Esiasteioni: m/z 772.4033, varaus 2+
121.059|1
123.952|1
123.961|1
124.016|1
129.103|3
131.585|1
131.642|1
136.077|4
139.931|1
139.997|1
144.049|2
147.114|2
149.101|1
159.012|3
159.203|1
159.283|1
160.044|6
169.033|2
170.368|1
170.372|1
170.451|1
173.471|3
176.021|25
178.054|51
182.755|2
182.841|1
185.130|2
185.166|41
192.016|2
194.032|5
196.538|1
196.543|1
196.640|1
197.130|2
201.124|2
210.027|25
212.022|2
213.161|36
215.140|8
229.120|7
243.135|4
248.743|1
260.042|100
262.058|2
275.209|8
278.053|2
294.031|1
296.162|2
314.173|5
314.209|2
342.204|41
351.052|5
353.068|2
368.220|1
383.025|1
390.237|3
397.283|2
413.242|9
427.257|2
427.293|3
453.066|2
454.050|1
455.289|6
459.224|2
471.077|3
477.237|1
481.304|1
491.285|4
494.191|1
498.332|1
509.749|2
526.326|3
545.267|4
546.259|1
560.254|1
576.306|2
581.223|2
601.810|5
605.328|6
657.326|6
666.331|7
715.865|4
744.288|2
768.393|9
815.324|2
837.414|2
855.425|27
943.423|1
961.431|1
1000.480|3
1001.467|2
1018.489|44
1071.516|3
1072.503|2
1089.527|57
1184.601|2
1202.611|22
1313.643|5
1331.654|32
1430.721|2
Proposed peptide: IVEIAYSYNTDKK
Match confidence: 99%
Modified residues: none | Calculated monoisotopic mass: 1542.7930 Da | Mass error: -0.6 ppm | Explained intensity: 60% | Protein: Trigger factor (tig, Q1PW16) | Position in protein: 383-395 | Species: Kuenenia stuttgartiensis | Observed mass: 1542.792 Da
Matched peaks:
ion	m/z
y1-H2O+	129.103
imm. Y	136.077
y1+	147.114
internal-IA	185.130
a2+	185.166
internal-VE-CO	201.124
b2+	213.161
internal-EI-CO	215.140
internal-VE	229.120
internal-EI	243.135
y2+	275.209
internal-EIA-H2O	296.162
internal-EIA	314.173
a3+	314.209
b3+	342.204
y3+	390.237
internal-VEIA	413.242
a4+	427.293
b4+	455.289
internal-NTDK	459.224
internal-EIAY	477.237
y4+	491.285
internal-YNTD	494.191
a5+	498.332
y8++	509.749
b5+	526.326
y9++	545.267
y10++	601.810
y5+	605.328
y11-H2O++	657.326
y11++	666.331
y12++	715.865
y6+	768.393
y7-H2O+	837.414
y7+	855.425
y8-H2O+	1000.480
y8-NH3+	1001.467
y8+	1018.489
y9-H2O+	1071.516
y9-NH3+	1072.503
y9+	1089.527
y10-H2O+	1184.601
y10+	1202.611
y11-H2O+	1313.643
y11+	1331.654
y12+	1430.721

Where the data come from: Sampled organism(s): Candidatus Kuenenia stuttgartensis. Conditions of this sample: run type: fraction series; strain: CSTR1; material: cell extract; extract: size exclusion fraction F17 (0.5 mL); fraction: F17. Protein cleavage by trypsin. The instrument in this experiment was Orbitrap Fusion; ions were fragmented by HCD.